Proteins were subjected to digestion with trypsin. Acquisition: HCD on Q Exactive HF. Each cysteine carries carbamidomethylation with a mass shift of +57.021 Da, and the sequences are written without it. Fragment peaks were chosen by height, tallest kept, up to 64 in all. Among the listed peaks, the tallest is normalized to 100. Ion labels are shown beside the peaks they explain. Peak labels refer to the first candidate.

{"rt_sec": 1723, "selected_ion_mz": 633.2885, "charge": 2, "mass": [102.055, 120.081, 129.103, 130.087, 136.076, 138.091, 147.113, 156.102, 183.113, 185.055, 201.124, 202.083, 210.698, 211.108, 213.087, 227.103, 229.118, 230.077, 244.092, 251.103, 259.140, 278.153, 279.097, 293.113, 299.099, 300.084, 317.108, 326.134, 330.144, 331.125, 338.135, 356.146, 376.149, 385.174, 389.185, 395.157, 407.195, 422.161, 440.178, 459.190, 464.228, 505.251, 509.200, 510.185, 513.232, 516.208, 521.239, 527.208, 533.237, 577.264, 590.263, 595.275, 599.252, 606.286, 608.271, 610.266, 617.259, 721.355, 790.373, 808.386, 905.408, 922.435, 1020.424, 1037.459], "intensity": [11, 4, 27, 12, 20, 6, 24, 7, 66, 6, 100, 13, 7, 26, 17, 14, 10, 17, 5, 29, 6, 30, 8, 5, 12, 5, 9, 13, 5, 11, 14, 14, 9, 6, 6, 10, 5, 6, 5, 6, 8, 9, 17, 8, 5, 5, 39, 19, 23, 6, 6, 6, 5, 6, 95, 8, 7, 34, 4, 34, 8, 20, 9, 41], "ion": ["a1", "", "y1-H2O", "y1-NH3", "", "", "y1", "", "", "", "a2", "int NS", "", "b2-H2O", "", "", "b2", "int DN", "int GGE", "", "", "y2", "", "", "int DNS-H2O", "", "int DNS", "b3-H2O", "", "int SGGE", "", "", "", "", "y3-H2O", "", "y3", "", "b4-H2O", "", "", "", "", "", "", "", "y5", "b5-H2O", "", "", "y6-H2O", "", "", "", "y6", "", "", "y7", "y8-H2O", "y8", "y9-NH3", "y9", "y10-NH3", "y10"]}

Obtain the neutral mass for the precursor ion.
Neutral mass: 1264.562 Da; formula: (m/z − 1.00728) × 2.

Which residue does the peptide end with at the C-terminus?
Lysine, i.e. K.

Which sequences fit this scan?
EVDNSLSGGEMK
Confidence: secure, 99%

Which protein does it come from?
ABC-type transport system, ATP-binding protein (CD630_36080, Q181L0), residues 132 to 143.